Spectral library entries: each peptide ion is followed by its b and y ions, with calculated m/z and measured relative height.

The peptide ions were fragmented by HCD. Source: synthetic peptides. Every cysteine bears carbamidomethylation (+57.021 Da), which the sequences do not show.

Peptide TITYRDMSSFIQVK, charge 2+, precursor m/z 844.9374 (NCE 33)
147.11:53 y(1)
215.14:19 b(2)
246.18:59 y(2)
316.19:4 b(3)
374.24:27 y(3)
487.32:12 y(4)
528.24:2 b(9)++
601.78:12 b(10)++
635.35:6 b(5)
658.32:6 b(11)++
687.35:3 y(11)++
721.42:4 y(6)
722.35:7 b(12)++
737.87:7 y(12)++
750.38:10 b(6)
771.88:4 b(13)++
794.41:2 y(13)++
808.46:3 y(7)
881.42:8 b(7)
939.50:5 y(8)
968.45:8 b(8)
1054.52:7 y(9)
1055.48:40 b(9)
1202.55:100 b(10)
1315.64:75 b(11)
1443.69:59 b(12)
1474.74:6 y(12)
1542.76:18 b(13)

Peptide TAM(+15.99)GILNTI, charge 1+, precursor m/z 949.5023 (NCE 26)
233.15:4 y(2)
320.13:7 b(3)
377.15:38 b(4)
460.28:10 y(4)
490.23:100 b(5)
603.32:59 b(6)
630.38:9 y(6)
717.36:31 b(7)
777.42:23 y(7)
818.41:44 b(8)

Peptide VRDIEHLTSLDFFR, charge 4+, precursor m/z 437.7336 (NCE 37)
161.60:1 y(2)++
175.12:39 y(1)
235.13:4 y(3)++
256.18:3 b(2)
307.17:1 b(5)++
322.19:64 y(2)
371.20:12 b(3)
375.70:100 b(6)++
432.24:20 b(7)++
469.26:62 y(3)
482.76:16 b(8)++
484.29:6 b(4)
499.77:1 y(8)++
526.28:14 b(9)++
582.82:1 b(10)++
584.28:38 y(4)
613.33:80 b(5)
640.34:1 b(11)++
697.37:1 y(5)
750.39:55 b(6)
863.47:4 b(7)